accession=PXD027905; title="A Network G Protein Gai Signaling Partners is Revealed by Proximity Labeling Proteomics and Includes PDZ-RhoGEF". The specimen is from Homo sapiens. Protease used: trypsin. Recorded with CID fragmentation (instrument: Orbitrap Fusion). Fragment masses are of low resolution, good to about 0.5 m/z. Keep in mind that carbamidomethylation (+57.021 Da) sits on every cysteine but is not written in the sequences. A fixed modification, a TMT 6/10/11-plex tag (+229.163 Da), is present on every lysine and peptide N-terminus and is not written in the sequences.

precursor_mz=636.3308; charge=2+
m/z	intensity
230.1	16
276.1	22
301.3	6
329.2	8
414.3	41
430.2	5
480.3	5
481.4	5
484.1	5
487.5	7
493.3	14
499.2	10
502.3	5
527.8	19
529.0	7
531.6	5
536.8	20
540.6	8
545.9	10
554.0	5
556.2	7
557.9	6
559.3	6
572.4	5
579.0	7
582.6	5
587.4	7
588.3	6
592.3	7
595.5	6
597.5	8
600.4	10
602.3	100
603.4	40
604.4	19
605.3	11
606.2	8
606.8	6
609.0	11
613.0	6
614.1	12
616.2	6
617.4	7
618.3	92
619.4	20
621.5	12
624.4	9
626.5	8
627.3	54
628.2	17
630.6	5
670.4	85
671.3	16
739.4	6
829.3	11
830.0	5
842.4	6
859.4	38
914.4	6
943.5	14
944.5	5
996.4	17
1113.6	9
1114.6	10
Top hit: VTGDHQETR (confidence 0.99)
Calculated mass: 1270.6469 Da; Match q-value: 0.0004; Neutral mass: 1270.647 Da; Order taken from the database: G3-D4, Q6-E7, T8-R9
Interpreted peaks:
| m/z | ion |
|---|---|
| 276.1 | y2 |
| 670.4 | y5 |
| 842.4 | y7 |
| 943.5 | y8 |
| 329.2 | b1 |
| 430.2 | b2 |
| 602.3 | b4 |
| 739.4 | b5 |
| 996.4 | b7 |
| 301.3 | a1 |
| 627.3 | precursor-H2O++ |
| 603.4 | b4 isotope |
| 671.3 | y5 isotope |
| 944.5 | y8 isotope |